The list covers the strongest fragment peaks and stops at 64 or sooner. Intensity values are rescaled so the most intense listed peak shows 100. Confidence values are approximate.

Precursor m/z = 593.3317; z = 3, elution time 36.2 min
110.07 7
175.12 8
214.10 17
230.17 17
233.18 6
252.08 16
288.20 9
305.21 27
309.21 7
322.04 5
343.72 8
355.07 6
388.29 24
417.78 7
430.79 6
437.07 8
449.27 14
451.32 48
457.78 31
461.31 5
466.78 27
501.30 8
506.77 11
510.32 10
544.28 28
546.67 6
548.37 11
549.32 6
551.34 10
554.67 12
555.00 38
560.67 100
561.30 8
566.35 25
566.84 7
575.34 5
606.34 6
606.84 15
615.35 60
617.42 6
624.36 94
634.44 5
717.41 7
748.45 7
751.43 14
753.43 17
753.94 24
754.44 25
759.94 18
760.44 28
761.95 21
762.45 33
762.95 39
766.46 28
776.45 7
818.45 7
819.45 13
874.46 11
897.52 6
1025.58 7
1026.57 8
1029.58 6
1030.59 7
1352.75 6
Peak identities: 451.32 -> y1, 566.35 -> y2, 766.46 -> y4, 461.31 -> b1, 617.42 -> b2, 309.21 -> b2^2, 506.77 -> b5^2, 549.32 -> y2-NH3, 748.45 -> y4-H2O, 343.72 -> b3-H3PO4^2, 457.78 -> b5-H3PO4^2, 501.30 -> b6-H3PO4^2, 615.35 -> b8-H3PO4^2, 560.67 -> p-H3PO4^3, 305.21 -> tag ion
Plausible peptides:
1) (tmtpro)-RRS(ph)LDSIDK(tmtpro) - 0.60
2) (tmtpro)-RRS(ph)LDSLDK(tmtpro) - 0.35
These differ only by I and L, which have the same mass.
Measured neutral mass: 1776.973 Da

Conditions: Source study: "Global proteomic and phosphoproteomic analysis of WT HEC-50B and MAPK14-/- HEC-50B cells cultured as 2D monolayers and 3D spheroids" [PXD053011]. The sample derives from Homo sapiens. Sample conditions: strain: HEC-50B; material: cells; time: 12 days culture; extract: phosphopeptides (Fe-NTA enrichment); mixed conditions: wild type and MAPK14 knockout, 2D monolayer and 3D spheroid; fraction: 4. Protein digestion was performed with trypsin. Instrument and fragmentation method: Orbitrap Exploris 480, HCD.